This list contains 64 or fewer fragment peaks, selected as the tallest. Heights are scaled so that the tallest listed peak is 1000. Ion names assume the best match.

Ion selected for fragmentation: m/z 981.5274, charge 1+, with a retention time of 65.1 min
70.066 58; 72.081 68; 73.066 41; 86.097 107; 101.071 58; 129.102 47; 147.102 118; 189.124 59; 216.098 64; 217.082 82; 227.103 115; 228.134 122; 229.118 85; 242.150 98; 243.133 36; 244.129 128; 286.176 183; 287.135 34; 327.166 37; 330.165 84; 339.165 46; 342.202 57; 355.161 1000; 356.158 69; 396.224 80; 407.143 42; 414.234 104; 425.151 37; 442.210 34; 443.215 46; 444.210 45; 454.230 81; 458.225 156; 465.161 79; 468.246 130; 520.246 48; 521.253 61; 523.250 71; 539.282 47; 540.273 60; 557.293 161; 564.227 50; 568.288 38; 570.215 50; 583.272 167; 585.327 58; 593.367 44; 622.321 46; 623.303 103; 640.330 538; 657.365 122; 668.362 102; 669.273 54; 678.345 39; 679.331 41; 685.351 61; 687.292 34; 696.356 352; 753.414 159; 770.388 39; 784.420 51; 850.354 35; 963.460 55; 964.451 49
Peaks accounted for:
- 355.161: internal PEQ
- 640.330: y6
- 696.356: b6
- 286.176: y3
- 753.414: y7
- 468.246: internal LPEQ
- 86.097: immonium L/I
- 414.234: y4
- 623.303: y6-NH3
- 668.362: a6
- 229.118: b2
- 396.224: y4-H2O
- 523.250: internal PEQPA
- 72.081: immonium V
- 189.124: y2
- 70.066: immonium P
- 101.071: immonium Q
- 342.202: b3
- 622.321: y6-H2O
- 679.331: b6-NH3
- 678.345: b6-H2O
ID: VELPEQPAV
Probability correct: 0.99
PTMs: none | Monoisotopic mass: 980.5179 Da | Precursor error: +2.3 ppm | Explained intensity: 54% | Backbone bonds with an ion: 5 of 8 | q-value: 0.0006 | Protein: Protein SON (SON, P18583) | Taxon: Homo sapiens | Measured neutral mass: 980.520 Da

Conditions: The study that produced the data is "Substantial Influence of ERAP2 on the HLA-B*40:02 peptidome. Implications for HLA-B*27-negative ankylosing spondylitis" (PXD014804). Organism(s): Homo sapiens. The study asks how the aminopeptidase ERAP2 shapes the peptide repertoire presented by HLA-B*40:02, an MHC class I allele linked to ankylosing spondylitis. HLA-B*40:02-bound peptides from wild-type and CRISPR ERAP2-knockout C1R-B*40:02 transfectant cells were compared by label-free quantitative LC-MS/MS, with three independent preparations per cell line. Sample conditions: strain: HMy2.C1R transfected with HLA-B*40:02; material: B lymphoblastoid cells; extract: HLA class I-bound peptides (W6/32 immunoaffinity, acid elution). Undigested sample; no protease applied. For these measurements the instrument was Q Exactive and fragmentation was done by HCD.